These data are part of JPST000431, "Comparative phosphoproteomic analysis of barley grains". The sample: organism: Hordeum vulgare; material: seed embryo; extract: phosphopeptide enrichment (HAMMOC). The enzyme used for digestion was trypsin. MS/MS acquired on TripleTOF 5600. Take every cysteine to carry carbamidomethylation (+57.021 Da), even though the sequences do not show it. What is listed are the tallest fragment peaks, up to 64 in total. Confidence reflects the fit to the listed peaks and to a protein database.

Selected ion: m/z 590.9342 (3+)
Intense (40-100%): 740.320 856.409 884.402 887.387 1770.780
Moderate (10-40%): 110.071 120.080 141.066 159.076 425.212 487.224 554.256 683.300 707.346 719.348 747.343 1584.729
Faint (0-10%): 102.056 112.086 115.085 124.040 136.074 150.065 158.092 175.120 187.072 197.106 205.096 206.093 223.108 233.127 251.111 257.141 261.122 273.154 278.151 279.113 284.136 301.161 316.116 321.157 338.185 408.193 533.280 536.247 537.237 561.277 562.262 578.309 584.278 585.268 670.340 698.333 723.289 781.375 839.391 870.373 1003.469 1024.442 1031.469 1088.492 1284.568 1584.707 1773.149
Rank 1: GESGRPYHFGEESYR
Match confidence: 0.99
Lower-ranked matches: none found
Formula: C77H107N23O26
Calculated monoisotopic mass: 1769.7758 Da
Precursor mass error: +2.8 ppm
Explained intensity: 85%
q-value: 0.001
Neutral mass: 1769.781 Da
Interpreted peaks:
immonium E: 102.056
immonium H: 110.071
immonium R-NH3: 112.086
immonium F: 120.080
immonium Y: 136.074
y1-NH3: 158.092
a2: 159.076
y1: 175.120
b2: 187.072
internal-FG: 205.096
internal-PY-CO: 233.127
internal-PY: 261.122
internal-SGR: 301.161
internal-GEE: 316.116
y2-NH3: 321.157
y2: 338.185
y3-NH3: 408.193
y3: 425.212
b5: 487.224
y4-H2O: 536.247
y4-NH3: 537.237
y4: 554.256
b6: 584.278
y5: 683.300
a7: 719.348
y6-NH3: 723.289
y6: 740.320
b7: 747.343
a8: 856.409
y7-NH3: 870.373
b8: 884.402
y7: 887.387
a9: 1003.469
y8: 1024.442
b9: 1031.469
b10: 1088.492
y10: 1284.568
y13: 1584.729
precursor: 1770.780